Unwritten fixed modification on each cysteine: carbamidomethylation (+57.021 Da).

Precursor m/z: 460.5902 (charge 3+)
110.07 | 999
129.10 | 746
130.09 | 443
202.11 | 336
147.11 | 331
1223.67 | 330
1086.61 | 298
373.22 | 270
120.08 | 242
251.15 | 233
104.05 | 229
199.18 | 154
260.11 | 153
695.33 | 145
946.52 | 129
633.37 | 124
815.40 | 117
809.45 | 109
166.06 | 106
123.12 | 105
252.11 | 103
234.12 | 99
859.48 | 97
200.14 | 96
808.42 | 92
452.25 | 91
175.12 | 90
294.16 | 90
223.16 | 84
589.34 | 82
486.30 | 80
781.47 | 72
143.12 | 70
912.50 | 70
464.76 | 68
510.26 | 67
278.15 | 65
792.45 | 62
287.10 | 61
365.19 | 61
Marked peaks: {"immonium M": 104.05, "immonium H": 110.07, "a1": 129.10, "y1-NH3": 130.09, "y1": 147.11, "internal HN": 252.11, "y2": 278.15, "b2": 294.16, "internal HNI": 365.19, "y6++": 373.22, "y5": 589.34, "y7": 859.48, "y9": 1086.61, "y10": 1223.67}
Best candidate: [+43.0058]-LHNINRPLTMK (moderate)

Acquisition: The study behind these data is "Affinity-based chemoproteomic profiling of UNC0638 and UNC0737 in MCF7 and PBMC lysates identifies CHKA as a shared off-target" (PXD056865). Organism(s): Homo sapiens. Recorded for this sample: strain: MCF7; material: whole cell lysate; extract: affinity pull-down on immobilised UNC0965 (biotinylated UNC0638). The proteins underwent trypsin digestion. The spectra were recorded on Q Exactive. These are deconvoluted peaks, so an ion of higher charge, the precursor included, can appear at its 1+ m/z.